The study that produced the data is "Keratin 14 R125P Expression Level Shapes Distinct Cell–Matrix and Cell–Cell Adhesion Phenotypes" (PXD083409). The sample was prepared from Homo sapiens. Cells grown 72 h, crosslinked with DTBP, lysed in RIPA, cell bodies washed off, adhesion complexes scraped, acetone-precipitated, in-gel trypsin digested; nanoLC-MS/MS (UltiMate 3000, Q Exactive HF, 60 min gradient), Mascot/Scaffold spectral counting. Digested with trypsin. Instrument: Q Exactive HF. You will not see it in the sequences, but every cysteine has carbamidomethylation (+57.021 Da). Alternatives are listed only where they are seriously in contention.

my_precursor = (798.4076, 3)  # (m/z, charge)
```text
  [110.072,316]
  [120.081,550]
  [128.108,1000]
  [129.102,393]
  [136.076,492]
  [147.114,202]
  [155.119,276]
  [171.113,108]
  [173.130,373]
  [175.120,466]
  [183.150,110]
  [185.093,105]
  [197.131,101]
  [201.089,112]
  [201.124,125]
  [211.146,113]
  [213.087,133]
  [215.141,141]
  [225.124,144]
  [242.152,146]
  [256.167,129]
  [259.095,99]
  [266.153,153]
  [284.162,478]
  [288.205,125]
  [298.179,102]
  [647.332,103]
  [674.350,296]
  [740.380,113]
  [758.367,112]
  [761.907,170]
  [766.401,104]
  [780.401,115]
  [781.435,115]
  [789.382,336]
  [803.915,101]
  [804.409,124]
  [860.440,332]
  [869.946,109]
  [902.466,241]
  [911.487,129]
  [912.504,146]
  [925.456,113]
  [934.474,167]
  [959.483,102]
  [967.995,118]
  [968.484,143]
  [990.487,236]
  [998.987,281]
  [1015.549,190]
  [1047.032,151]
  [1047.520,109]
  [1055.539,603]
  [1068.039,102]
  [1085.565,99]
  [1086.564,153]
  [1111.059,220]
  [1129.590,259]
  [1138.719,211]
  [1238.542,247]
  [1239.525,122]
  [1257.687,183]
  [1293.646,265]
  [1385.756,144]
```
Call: [+42.0106]-LQLEETDHQKNLLDEELQR
Probability: 0.75
Runners-up: none found
Neutral mass: 2392.201 Da
Ions assigned:
H immonium	110.07
a1	128.11
y1	175.12
internal QL	242.15
a2	256.17
internal EE	259.10
b2-H2O	266.15
b2	284.16
y5	674.35
y12^2+	761.91
y6	789.38
b14^2+	860.44
y14^2+	869.95
y7	902.47
y15-H2O^2+	925.46
y15^2+	934.47
y16-NH3^2+	990.49
y16^2+	998.99
y8	1015.55
y17-NH3^2+	1047.03
y17^2+	1055.54
y18-NH3^2+	1111.06
y9	1129.59
y10	1257.69
y11	1385.76